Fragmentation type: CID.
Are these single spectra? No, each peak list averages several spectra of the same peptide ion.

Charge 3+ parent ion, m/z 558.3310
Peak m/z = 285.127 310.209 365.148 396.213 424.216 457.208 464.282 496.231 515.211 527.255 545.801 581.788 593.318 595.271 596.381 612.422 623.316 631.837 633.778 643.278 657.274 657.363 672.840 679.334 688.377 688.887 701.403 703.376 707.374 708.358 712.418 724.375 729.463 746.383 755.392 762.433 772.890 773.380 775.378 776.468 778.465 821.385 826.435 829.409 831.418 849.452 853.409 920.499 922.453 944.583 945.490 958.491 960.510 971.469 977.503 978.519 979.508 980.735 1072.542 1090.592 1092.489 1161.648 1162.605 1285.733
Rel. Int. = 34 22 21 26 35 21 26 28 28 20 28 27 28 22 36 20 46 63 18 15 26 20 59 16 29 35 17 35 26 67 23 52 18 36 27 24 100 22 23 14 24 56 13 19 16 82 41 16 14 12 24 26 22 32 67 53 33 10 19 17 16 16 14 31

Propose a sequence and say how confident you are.
IAILTALGAFHTFLGK
Assignment confidence: 0.99

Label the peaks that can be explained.
849.45 = y7+; 977.50 = y9+; 631.84 = y12++; 978.52 = y9+ isotope; 623.32 = y12-NH3++; 688.89 = y13++ isotope; 979.51 = y9+ 2nd isotope; 688.38 = y13++; 545.80 = y10++; 464.28 = y4+; 960.51 = y9-NH3+; 457.21 = AFHT internal; 1090.59 = y10+; 1161.65 = y11+; 920.50 = y8+; 831.42 = y7-H2O+

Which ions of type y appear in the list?
y4, y7, y8, y9, y10, y11, y12 and y13.

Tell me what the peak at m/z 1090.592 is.
The peak at m/z 1090.592 comes from y10+, that is, the last 10 residues (LGAFHTFLGK), charge 1+.